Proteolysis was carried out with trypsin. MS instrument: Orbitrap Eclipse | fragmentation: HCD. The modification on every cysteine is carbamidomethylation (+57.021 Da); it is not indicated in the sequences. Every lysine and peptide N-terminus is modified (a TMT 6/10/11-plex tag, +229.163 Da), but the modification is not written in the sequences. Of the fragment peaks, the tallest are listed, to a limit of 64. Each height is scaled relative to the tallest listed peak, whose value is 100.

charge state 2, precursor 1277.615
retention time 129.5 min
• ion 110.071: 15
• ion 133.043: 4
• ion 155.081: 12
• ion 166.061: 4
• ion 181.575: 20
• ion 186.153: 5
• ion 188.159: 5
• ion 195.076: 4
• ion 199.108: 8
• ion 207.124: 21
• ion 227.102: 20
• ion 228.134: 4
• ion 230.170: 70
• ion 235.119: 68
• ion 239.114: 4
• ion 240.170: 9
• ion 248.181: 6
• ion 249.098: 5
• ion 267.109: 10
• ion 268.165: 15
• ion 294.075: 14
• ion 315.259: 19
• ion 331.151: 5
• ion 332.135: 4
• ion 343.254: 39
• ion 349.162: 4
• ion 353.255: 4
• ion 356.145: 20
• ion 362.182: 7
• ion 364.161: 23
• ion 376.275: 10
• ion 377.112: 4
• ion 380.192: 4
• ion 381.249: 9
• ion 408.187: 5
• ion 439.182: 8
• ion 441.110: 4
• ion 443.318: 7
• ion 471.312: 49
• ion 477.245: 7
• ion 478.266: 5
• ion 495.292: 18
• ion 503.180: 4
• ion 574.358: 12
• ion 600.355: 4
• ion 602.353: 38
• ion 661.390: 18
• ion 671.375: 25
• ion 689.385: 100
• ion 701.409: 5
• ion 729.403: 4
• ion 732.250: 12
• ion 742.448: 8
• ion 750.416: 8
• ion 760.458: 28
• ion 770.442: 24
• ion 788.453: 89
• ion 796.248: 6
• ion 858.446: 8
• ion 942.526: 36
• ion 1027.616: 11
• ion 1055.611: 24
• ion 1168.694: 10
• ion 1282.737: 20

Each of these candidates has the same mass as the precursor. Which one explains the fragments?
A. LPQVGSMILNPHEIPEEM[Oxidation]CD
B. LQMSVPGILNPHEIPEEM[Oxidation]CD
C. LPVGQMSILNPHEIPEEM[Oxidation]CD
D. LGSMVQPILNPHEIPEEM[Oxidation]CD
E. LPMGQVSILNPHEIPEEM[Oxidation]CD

Answer: B, LQMSVPGILNPHEIPEEM[Oxidation]CD. b and y ions that find a matching peak: 8 for A, 12 for B, 8 for C, 8 for D and 8 for E.

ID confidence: 0.99
Peaks accounted for:
mz,ion
294.075,y2
441.110,y3
796.248,y6
343.254,b1
471.312,b2
602.353,b3
689.385,b4
788.453,b5
942.526,b7
1055.611,b8
1168.694,b9
1282.737,b10
377.112,y3-CH4SO
732.250,y6-CH4SO
671.375,b4-H2O
770.442,b5-H2O
750.416,b12-NH3^2+
315.259,a1
443.318,a2
574.358,a3
661.390,a4
760.458,a5
1027.616,a8
155.081,int. PG
199.108,int. PE-CO
207.124,int. PH-CO
227.102,int. PE
228.134,int. LN
235.119,int. PH
239.114,int. HE-CO
249.098,int. HE-H2O
267.109,int. HE
268.165,int. PGI
349.162,int. NPH
356.145,int. PEE
362.182,int. HEI-H2O
364.161,int. PHE
380.192,int. HEI
381.249,int. PGIL
477.245,int. PHEI
495.292,int. PGILN
503.180,int. PEEM[Oxidation]
110.071,imm(H)
133.043,imm(C(cam))
230.170,whole tag